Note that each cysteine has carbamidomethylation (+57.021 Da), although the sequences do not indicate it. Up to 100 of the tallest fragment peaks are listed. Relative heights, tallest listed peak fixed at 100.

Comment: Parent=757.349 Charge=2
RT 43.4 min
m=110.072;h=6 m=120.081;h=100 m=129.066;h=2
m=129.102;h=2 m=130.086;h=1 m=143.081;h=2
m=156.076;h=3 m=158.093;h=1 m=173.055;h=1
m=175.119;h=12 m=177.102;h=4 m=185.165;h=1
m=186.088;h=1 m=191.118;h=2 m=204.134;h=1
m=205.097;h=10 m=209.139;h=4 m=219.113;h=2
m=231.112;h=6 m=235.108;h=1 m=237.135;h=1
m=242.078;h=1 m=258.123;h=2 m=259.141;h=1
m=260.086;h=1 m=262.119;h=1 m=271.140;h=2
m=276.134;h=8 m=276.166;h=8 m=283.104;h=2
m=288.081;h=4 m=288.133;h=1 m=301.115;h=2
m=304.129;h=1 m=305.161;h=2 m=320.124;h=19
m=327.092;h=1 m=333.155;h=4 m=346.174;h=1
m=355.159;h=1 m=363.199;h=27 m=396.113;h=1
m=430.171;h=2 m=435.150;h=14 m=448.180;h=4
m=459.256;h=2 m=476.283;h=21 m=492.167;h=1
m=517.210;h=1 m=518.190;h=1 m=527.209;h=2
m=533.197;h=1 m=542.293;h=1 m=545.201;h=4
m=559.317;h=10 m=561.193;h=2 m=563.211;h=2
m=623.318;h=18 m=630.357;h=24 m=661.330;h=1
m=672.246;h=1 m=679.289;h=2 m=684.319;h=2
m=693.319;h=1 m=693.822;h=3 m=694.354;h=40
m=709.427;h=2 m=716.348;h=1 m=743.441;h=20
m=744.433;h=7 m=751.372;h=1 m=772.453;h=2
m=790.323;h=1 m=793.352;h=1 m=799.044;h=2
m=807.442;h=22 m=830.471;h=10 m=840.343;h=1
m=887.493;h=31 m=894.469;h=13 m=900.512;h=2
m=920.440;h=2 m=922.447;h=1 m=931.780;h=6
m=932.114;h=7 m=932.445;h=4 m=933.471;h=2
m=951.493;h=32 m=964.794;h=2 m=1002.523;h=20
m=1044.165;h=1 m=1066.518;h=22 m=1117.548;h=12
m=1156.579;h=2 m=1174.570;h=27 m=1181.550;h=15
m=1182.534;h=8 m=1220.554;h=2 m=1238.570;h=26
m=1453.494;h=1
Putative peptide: GAFGDDGSLAM[Oxidation]LSTR, 99%
Formula: C62H100N18O24S
Calculated mass: 1512.6879 Da
Neutral mass: 1512.683 Da
Residues whose order the peaks leave open: G1-A2
Fragment assignments:
120.081 imm F
694.354 y6
951.493 y9
887.493 y9-64
363.199 y3
1174.570 y12-64
1238.570 y12
630.357 y6-64
807.442 y7
1066.518 y10
476.283 y4
1002.523 y10-64
743.441 y7-64
320.124 int(FGD)
623.318 y5
1181.550 y11
435.150 int(FGDD)
894.469 y8
175.119 y1
1117.548 y11-64
205.097 int(FG)
559.317 y5-64
830.471 y8-64
276.166 y2
276.134 b3
545.201 b6-18
448.180 b5
288.081 int(GDD)
333.155 b4
177.102 int(FG-28)
191.118 int(AF-28)
1220.554 y12-18
459.256 y4-17
258.123 b3-18
129.066 b2
933.471 y9-18
684.319 y13-18^2
563.211 b6
305.161 a4
219.113 int(AF)
430.171 b5-18
259.141 y2-17
242.078 int(DGS-18)
260.086 int(DGS)
173.055 int(GD)
693.319 y13^2
346.174 y3-17
158.093 y1-17

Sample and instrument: organism=Homo sapiens. Ions fragmented via HCD.